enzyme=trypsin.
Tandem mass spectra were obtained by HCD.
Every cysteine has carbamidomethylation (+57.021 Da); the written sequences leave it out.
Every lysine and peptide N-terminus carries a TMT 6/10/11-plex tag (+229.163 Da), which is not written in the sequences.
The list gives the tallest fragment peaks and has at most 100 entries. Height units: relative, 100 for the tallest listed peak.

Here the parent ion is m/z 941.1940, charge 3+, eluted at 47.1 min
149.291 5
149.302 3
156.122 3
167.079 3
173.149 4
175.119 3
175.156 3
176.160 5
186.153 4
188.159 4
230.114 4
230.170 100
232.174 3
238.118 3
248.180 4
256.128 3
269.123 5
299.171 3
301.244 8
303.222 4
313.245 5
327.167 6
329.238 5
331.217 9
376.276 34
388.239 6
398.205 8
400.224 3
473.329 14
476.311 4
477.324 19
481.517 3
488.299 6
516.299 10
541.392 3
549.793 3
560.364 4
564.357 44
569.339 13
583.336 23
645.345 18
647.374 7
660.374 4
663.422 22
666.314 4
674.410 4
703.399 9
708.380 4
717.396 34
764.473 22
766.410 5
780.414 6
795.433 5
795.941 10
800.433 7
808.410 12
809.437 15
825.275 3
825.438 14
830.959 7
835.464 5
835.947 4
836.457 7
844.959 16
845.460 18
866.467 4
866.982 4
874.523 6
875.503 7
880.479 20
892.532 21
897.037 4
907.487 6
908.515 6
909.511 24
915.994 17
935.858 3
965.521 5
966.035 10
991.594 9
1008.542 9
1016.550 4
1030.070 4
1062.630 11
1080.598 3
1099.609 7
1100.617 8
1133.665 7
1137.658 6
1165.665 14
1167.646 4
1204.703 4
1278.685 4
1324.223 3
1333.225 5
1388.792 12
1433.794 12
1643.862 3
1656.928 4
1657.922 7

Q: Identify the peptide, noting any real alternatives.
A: TGQEYKPGNPSAAAVQTVSTK
Probability correct: 99%

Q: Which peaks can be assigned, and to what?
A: [(230.114, "internal QT"), (230.170, "cleaved tag"), (238.118, "internal PSA-H2O"), (256.128, "internal PSA"), (269.123, "internal PGN"), (299.171, "internal AVQ"), (303.222, "a(1)"), (327.167, "internal PSAA"), (331.217, "b(1)"), (376.276, "y(1)"), (388.239, "b(2)"), (398.205, "internal PSAAA"), (477.324, "y(2)"), (488.299, "a(3)"), (516.299, "b(3)"), (564.357, "y(3)"), (583.336, "b(6)++"), (645.345, "b(4)"), (660.374, "b(8)++"), (663.422, "y(4)"), (708.380, "b(9)-H2O++"), (717.396, "b(9)++"), (764.473, "y(5)"), (780.414, "a(5)"), (800.433, "b(11)-H2O++"), (808.410, "b(5)"), (809.437, "b(11)++"), (835.947, "b(12)-H2O++"), (836.457, "b(12)-NH3++"), (844.959, "b(12)++"), (845.460, "b(12)++ isotope"), (874.523, "y(6)-H2O"), (875.503, "y(6)-NH3"), (880.479, "b(13)++"), (892.532, "y(6)"), (907.487, "b(14)-NH3++"), (915.994, "b(14)++"), (965.521, "b(15)++"), (991.594, "y(7)"), (1062.630, "y(8)"), (1080.598, "y(17)-NH3++"), (1133.665, "y(9)"), (1165.665, "b(6)"), (1204.703, "y(10)"), (1388.792, "y(12)"), (1433.794, "b(9)"), (1656.928, "y(15)"), (1657.922, "y(15) isotope")]

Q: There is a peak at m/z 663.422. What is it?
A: The peak at m/z 663.422 belongs to y(4), i.e. the last 4 residues (VSTK), charge 1+.

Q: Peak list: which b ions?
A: b1, b2, b3, b4, b5, b6, b8, b9, b11, b12, b13, b14 and b15.

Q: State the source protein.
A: Bifunctional glutamate/proline--tRNA ligase (Eprs1, Q8CGC7, Mus musculus), residues 795 to 815.

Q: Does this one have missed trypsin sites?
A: Missed cleavages: none.